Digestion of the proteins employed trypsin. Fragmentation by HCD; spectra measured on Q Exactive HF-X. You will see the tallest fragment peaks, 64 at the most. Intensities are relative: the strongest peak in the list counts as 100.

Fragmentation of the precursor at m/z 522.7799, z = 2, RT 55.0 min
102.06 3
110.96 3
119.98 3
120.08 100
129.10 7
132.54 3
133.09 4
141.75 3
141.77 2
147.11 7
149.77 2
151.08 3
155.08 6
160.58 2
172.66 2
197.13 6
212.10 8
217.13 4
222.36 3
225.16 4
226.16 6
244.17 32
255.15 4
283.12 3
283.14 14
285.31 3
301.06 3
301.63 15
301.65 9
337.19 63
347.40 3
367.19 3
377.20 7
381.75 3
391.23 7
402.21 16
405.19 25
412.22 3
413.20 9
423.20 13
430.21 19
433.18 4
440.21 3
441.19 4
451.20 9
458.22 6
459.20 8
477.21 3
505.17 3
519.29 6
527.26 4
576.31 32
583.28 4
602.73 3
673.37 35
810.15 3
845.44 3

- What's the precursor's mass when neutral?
  1043.545 Da; that is (m/z − 1.00728) times 2.

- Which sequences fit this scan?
  [-17.0265]-QLFPGGAFPK [0.99]

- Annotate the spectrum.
  * 120.08 = F immonium
* 129.10 = y1-H2O
* 147.11 = y1
* 155.08 = int. PG
* 197.13 = a2
* 212.10 = int. PGG
* 226.16 = y2-H2O
* 244.17 = y2
* 283.14 = int. PGGA
* 337.19 = y7++
* 391.23 = y3
* 430.21 = int. PGGAF
* 519.29 = y5
* 527.26 = int. PGGAFP
* 576.31 = y6
* 673.37 = y7

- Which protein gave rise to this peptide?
  Collagen alpha-1(XI) chain isoform X5 (col11a1.L, A0A8J1MXJ6), residues 91 to 100 (not unique: other genes encoding it, 1).

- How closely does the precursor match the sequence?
  theoretical_mz=522.7793; error=+1.2 ppm.

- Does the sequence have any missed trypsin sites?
  Count: 0.

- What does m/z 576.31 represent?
  The peak at m/z 576.31 is y6: the last 6 residues (GGAFPK), charge 1+.